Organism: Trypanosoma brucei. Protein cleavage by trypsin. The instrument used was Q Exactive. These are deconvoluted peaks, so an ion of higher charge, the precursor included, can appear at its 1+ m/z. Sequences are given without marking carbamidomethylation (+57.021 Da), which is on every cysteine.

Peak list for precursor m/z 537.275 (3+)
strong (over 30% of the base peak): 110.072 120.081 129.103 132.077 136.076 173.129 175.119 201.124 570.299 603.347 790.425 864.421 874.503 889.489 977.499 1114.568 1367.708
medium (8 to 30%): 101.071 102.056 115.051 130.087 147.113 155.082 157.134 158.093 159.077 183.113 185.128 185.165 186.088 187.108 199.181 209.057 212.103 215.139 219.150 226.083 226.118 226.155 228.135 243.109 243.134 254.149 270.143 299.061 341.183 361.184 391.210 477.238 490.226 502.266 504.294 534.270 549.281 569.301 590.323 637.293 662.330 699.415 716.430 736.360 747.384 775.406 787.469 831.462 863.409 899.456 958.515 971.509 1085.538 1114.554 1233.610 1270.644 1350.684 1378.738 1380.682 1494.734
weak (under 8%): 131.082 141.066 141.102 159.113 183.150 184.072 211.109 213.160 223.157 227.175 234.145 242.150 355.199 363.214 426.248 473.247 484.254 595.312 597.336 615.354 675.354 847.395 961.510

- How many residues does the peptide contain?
  Peptide length = 14 residues.

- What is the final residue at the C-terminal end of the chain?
  Residue: arginine (R).

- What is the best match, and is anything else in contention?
  NQPGVHIQVFEGER
Certainty: 99%
Also possible: none found

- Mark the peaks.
  - 101.07: imm. Q
- 102.06: imm. E
- 110.07: imm. H
- 120.08: imm. F
- 158.09: y1-NH3
- 175.12: y1
- 226.08: b2-NH3
- 243.11: b2
- 254.15: int PGV
- 361.18: y3
- 391.21: int PGVH
- 490.23: y4
- 504.29: int PGVHI
- 549.28: y9-NH3^2
- 637.29: y5
- 675.35: y12-H2O^2
- 736.36: y6
- 847.40: y7-NH3
- 864.42: y7
- 977.50: y8
- 1114.57: y9
- 1270.64: y11
- 1350.68: y12-NH3
- 1367.71: y12

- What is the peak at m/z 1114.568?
  m/z 1114.568 represents y9, namely the last 9 residues (HIQVFEGER), charge 1+.

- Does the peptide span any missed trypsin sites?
  None were missed.

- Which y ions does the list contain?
  y1, y3, y4, y5, y6, y7, y8, y9, y11 and y12.

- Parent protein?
  Heat shock 70 kDa protein 4 (P11145), residues 437 to 450 (other genes whose proteins hold it: 1).